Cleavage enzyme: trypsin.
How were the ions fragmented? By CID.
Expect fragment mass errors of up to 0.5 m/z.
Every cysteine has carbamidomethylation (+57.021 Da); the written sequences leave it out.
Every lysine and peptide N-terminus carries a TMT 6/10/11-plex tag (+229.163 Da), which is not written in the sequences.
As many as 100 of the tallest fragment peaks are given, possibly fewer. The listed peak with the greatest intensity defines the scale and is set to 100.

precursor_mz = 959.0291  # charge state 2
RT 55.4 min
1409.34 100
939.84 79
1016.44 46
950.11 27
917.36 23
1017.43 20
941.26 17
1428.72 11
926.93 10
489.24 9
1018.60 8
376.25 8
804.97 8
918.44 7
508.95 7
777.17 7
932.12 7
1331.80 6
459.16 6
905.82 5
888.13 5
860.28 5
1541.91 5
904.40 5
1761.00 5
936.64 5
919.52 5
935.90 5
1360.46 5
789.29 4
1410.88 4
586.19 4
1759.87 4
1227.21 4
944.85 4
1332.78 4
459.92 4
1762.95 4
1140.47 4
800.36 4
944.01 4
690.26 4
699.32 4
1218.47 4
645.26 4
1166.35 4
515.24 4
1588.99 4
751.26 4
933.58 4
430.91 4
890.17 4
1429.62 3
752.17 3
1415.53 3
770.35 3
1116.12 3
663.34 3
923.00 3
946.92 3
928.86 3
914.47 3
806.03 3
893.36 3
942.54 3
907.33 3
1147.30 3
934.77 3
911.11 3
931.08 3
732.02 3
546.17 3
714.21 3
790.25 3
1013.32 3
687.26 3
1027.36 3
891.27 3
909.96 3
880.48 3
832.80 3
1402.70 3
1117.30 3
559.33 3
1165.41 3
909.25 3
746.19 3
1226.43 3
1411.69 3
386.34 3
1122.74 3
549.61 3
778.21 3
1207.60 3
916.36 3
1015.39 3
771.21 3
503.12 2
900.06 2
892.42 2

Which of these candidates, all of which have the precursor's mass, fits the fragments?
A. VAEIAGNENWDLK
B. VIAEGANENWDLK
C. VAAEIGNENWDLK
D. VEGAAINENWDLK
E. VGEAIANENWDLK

Answer: E

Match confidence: almost certain, 99%
Ion assignments:
376.25 y(1) +K
489.24 y(2) +L
904.40 y(5) +NWD
1331.80 y(9)
1402.70 y(10) +A
386.34 b(2) +VG
515.24 b(3) +E
699.32 b(5) +AI
770.35 b(6) +A
1428.72 b(11)
1541.91 b(12) +L
1016.44 y(6)-17
950.11 prec-18^2
1017.43 y(6)-17 13C
1332.78 y(9) 13C
1429.62 b(11) 13C